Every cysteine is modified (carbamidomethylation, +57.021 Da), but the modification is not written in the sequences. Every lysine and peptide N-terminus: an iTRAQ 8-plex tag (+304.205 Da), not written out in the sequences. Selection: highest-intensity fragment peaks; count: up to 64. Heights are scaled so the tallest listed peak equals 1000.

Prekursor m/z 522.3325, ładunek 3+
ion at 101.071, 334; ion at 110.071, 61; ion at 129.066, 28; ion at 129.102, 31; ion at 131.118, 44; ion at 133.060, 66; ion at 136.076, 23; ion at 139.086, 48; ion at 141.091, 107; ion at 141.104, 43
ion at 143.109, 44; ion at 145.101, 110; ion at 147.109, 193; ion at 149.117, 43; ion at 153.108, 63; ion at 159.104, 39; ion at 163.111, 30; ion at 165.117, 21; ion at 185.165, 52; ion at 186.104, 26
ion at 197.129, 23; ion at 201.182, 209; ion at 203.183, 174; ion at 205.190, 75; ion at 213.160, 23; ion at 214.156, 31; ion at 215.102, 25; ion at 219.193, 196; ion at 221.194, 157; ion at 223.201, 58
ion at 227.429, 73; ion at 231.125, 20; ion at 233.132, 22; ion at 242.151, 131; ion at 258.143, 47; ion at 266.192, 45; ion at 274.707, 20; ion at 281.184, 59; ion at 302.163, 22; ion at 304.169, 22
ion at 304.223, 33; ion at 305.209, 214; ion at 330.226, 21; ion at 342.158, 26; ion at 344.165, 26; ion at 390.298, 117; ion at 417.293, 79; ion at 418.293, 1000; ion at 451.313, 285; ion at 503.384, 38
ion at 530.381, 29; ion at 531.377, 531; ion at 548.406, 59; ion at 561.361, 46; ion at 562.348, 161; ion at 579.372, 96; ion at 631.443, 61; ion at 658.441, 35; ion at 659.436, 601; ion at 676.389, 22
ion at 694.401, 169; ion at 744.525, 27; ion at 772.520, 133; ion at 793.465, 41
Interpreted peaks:
| m/z | ion |
|---|---|
| 451.31 | y1 |
| 579.37 | y2 |
| 694.40 | y3 |
| 793.47 | y4 |
| 418.29 | b1 |
| 531.38 | b2 |
| 659.44 | b3 |
| 772.52 | b4 |
| 561.36 | y2-H2O |
| 562.35 | y2-NH3 |
| 676.39 | y3-H2O |
| 390.30 | a1 |
| 503.38 | a2 |
| 631.44 | a3 |
| 744.53 | a4 |
| 185.17 | int LV-CO |
| 213.16 | int LV |
| 215.10 | int VD |
| 101.07 | imm. Q |
| 305.21 | intact tag |
Rank 1: IIQLVDQK
Confidence in the match: 99%
Competing matches: none found
PTMs: only the fixed ones | Formula: C57[13C]14H125N17[15N]2O19 | Calculated mass: 1563.9810 Da | Matched intensity: 59% | Neutral mass: 1563.976 Da

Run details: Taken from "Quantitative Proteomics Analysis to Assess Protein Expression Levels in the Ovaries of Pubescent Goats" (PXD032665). The sample was taken from Capra hircus. Conditions of this sample: strain: Anhui white goat; material: ovary; itraq mix: prepubertal and pubertal ovaries. The sample was digested using trypsin. Acquired on Q Exactive HF.